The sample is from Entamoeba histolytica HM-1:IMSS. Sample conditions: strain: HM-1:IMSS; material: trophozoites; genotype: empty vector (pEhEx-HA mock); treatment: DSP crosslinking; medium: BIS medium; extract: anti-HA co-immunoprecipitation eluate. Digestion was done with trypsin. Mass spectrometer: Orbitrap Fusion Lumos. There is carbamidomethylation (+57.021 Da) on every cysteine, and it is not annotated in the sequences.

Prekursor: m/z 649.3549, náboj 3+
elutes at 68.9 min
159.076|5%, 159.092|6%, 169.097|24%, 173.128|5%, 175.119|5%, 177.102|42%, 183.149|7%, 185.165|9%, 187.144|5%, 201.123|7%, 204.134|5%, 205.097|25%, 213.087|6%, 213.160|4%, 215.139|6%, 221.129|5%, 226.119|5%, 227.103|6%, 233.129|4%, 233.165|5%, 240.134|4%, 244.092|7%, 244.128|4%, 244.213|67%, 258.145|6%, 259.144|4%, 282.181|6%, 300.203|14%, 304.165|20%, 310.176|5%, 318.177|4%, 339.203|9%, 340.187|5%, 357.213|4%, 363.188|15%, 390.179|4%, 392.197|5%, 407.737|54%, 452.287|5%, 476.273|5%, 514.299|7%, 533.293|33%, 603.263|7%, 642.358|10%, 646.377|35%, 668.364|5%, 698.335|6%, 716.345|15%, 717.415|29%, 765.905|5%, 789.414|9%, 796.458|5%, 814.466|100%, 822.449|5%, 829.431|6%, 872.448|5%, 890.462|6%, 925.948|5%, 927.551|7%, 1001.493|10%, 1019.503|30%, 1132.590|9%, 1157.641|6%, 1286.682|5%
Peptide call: GFVIDKETELPAIGLSEK
Confidence in the match: 0.99
Alternatives: -
Modifications: none
Monoisotopic mass: 1945.0408 Da
Matched intensity: 69%
Bond coverage: 12 of 17
From protein: aspartyl aminopeptidase (EHI_021340, C4M049)
Protein's organism: Entamoeba histolytica
Measured neutral mass: 1945.043 Da
Residues whose order the peaks leave open: G1-F2, I4-K6, S16-K18
Explained peaks: 169.097: int PA, 173.128: int LS-CO, 177.102: a2, 185.165: int VI-CO, 201.123: int LS, 205.097: b2, 213.160: int VI, 244.128: int DK, 258.145: y2-H2O, 282.181: int LPA, 304.165: b3, 339.203: int PAIG, 340.187: int ELP, 357.213: int IDK, 363.188: y3, 407.737: y8++, 452.287: int PAIGL, 476.273: y4, 533.293: y5, 642.358: b6-H2O, 646.377: y6, 717.415: y7, 789.414: b7, 796.458: y8-H2O, 814.466: y8, 872.448: b8-H2O, 890.462: b8, 927.551: y9, 1001.493: b9-H2O, 1019.503: b9, 1132.590: b10, 1157.641: y11, 1286.682: y12